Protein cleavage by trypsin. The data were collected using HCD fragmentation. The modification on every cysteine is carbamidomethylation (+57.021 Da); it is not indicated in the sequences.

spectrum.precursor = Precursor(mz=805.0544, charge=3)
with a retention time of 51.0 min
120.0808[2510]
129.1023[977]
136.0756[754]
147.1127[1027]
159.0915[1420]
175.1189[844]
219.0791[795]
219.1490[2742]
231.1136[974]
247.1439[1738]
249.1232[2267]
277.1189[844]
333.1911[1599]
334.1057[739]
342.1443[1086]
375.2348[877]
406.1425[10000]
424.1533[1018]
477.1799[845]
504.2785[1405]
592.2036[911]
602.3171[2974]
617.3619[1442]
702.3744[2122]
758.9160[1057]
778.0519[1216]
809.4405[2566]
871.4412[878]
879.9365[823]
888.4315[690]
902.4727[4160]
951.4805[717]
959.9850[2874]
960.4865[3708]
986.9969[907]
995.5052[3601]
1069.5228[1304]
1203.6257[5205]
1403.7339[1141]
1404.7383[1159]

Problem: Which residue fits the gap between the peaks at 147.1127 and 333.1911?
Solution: The gap is 186.0784, which matches tryptophan (W), residue mass 186.0793.

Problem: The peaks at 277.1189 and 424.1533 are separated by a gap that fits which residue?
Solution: Between the peaks lies a gap of 147.0344, matching methionine (M) with oxidation, for which the residue mass is 147.0354.

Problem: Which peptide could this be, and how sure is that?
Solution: EFM(ox)ADGETISLPGNREGFLWK
Confidence: 99%

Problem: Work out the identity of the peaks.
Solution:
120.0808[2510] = imm(F)
129.1023[977] = y1-H2O
136.0756[754] = ?
147.1127[1027] = y1
159.0915[1420] = imm(W)
175.1189[844] = ?
219.0791[795] = internal-M(ox)A
219.1490[2742] = ?
231.1136[974] = ?
247.1439[1738] = ?
249.1232[2267] = a2
277.1189[844] = b2
333.1911[1599] = y2
334.1057[739] = internal-M(ox)AD
342.1443[1086] = ?
375.2348[877] = ?
406.1425[10000] = b3-H2O
424.1533[1018] = b3
477.1799[845] = b4-H2O
504.2785[1405] = ?
592.2036[911] = b5-H2O
602.3171[2974] = y10^2
617.3619[1442] = ?
702.3744[2122] = y12^2
758.9160[1057] = y13^2
778.0519[1216] = ?
809.4405[2566] = y14^2
871.4412[878] = ?
879.9365[823] = ?
888.4315[690] = ?
902.4727[4160] = y16^2
951.4805[717] = y17-NH3^2
959.9850[2874] = y17^2
960.4865[3708] = y17^2+i
986.9969[907] = y18-NH3^2
995.5052[3601] = y18^2
1069.5228[1304] = ?
1203.6257[5205] = y10
1403.7339[1141] = y12
1404.7383[1159] = y12+i

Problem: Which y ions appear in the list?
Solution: y1, y2, y10, y12, y13, y14, y16, y17 and y18.

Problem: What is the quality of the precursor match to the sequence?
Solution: That is an error of -0.3 ppm, since the calculated m/z is 805.0546.